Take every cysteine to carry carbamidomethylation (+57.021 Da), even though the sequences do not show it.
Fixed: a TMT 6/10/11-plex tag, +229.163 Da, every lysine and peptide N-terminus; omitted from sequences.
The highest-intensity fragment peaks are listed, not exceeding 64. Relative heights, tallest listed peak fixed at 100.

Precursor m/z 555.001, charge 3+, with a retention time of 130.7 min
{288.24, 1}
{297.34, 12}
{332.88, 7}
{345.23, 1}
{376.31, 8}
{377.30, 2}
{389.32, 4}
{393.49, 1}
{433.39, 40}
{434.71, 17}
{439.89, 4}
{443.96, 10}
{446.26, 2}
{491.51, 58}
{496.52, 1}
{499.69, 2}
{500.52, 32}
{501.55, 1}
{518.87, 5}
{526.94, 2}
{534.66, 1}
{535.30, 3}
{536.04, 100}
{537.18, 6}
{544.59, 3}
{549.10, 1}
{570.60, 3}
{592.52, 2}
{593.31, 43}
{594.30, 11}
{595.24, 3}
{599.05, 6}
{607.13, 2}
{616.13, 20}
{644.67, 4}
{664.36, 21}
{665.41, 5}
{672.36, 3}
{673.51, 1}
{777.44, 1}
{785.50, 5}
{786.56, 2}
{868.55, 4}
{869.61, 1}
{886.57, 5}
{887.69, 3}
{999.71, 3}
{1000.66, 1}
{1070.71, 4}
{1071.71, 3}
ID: DTLLLTLACGK
Probability correct: 50%
Other candidates: DTLILTLACGK (confidence 50%)
Leucine and isoleucine cannot be told apart here.
Observed mass: 1661.981 Da
Annotation, taking the likeliest candidate: 297.34 y3++ | 332.88 y4++ | 345.23 b1+ | 376.31 y1+ | 377.30 y1+ isotope | 389.32 y5++ | 433.39 y2+ | 434.71 b6-H2O++ | 439.89 y6++ | 443.96 b6++ | 446.26 b2+ | 491.51 b7-H2O++ | 500.52 b7++ | 526.94 b8-H2O++ | 536.04 b8++ | 593.31 y3+ | 594.30 y3+ isotope | 616.13 b9++ | 664.36 y4+ | 665.41 y4+ isotope | 672.36 b4+ | 673.51 b4+ isotope | 777.44 y5+ | 785.50 b5+ | 786.56 b5+ isotope | 868.55 b6-H2O+ | 869.61 b6-H2O+ isotope | 886.57 b6+ | 887.69 b6+ isotope | 999.71 b7+ | 1000.66 b7+ isotope | 1070.71 b8+ | 1071.71 b8+ isotope

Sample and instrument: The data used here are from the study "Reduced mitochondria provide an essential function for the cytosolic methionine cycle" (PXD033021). Origin (species): Paratrimastix pyriformis. Recorded for this sample: material: cells; tmt channels: differential centrifugation subcellular fractions (LOPIT). The proteins were cleaved with trypsin. Data were collected with CID fragmentation on Orbitrap Fusion. MS2 resolution: low (0.5 m/z tolerance).